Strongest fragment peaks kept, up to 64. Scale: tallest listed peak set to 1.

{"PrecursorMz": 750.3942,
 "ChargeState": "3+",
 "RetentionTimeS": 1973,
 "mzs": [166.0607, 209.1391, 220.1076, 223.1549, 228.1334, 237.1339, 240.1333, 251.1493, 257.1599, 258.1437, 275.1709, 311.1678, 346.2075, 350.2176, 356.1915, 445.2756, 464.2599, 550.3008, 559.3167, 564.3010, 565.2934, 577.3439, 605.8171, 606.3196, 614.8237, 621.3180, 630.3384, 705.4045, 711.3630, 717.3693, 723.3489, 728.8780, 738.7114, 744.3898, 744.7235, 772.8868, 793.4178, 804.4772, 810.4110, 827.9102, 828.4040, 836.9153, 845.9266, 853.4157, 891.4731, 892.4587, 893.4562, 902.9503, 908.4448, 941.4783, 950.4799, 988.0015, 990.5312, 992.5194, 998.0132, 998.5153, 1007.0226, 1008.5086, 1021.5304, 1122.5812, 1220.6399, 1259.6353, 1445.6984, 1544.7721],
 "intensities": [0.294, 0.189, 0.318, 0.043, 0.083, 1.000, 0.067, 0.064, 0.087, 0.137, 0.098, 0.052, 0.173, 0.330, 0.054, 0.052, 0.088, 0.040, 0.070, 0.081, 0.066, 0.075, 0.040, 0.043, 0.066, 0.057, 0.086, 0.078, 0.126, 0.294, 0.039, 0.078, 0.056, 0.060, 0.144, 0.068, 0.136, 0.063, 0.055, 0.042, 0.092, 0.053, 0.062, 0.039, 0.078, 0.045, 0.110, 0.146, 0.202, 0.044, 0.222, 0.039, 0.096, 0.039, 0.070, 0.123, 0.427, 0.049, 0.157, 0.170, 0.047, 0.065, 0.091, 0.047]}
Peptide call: VHLNIQVGEHTIDYANVAQK
Match confidence: 0.99
Competing matches: none found
Modifications: none
Elemental formula: C99H157N29O31
Matched intensity: 81%
Backbone bonds with an ion: 17 of 19
From protein: GOLD domain-containing protein (NEZAVI_LOCUS8106, A0A9P0MPS8)
Residues: 120-139
Protein's organism: Nezara viridula
Observed mass: 2248.161 Da
Order not fixed by the main ion series: G8-E9, Q19-K20
Annotated peaks:
| m/z | ion |
|---|---|
| 275.1709 | y2 |
| 346.2075 | y3 |
| 445.2756 | y4 |
| 559.3167 | y5 |
| 793.4178 | y7 |
| 908.4448 | y8 |
| 1021.5304 | y9 |
| 1122.5812 | y10 |
| 1259.6353 | y11 |
| 1445.6984 | y13 |
| 723.3489 | y13^2 |
| 1544.7721 | y14 |
| 772.8868 | y14^2 |
| 836.9153 | y15^2 |
| 893.4562 | y16^2 |
| 950.4799 | y17^2 |
| 1007.0226 | y18^2 |
| 717.3693 | y19^3 |
| 237.1339 | b2 |
| 350.2176 | b3 |
| 464.2599 | b4 |
| 577.3439 | b5 |
| 705.4045 | b6 |
| 804.4772 | b7 |
| 990.5312 | b9 |
| 564.3010 | b10^2 |
| 614.8237 | b11^2 |
| 728.8780 | b13^2 |
| 810.4110 | b14^2 |
| 845.9266 | b15^2 |
| 902.9503 | b16^2 |
| 988.0015 | b18^2 |
| 257.1599 | y2-H2O |
| 258.1437 | y2-NH3 |
| 621.3180 | y11-H2O^2 |
| 827.9102 | y15-H2O^2 |
| 828.4040 | y15-NH3^2 |
| 941.4783 | y17-H2O^2 |
| 998.0132 | y18-H2O^2 |
| 998.5153 | y18-NH3^2 |
| 605.8171 | b11-H2O^2 |
| 209.1391 | a2 |
| 744.3898 | parent-H2O^3 |
| 744.7235 | parent-NH3^3 |
| 223.1549 | internal-HL-CO |
| 228.1334 | internal-LN |
| 251.1493 | internal-HL |
| 356.1915 | internal-NIQ |
| 606.3196 | b11-H2O^2+i |

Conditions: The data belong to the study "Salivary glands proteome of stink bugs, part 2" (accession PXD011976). The biological source of the sample is Nezara viridula. Recorded for this sample: material: salivary glands; sex and stage: mature female; extract: soluble protein extract, trypsin digest. The digest was prepared with trypsin. The spectra were recorded on Q Exactive Plus.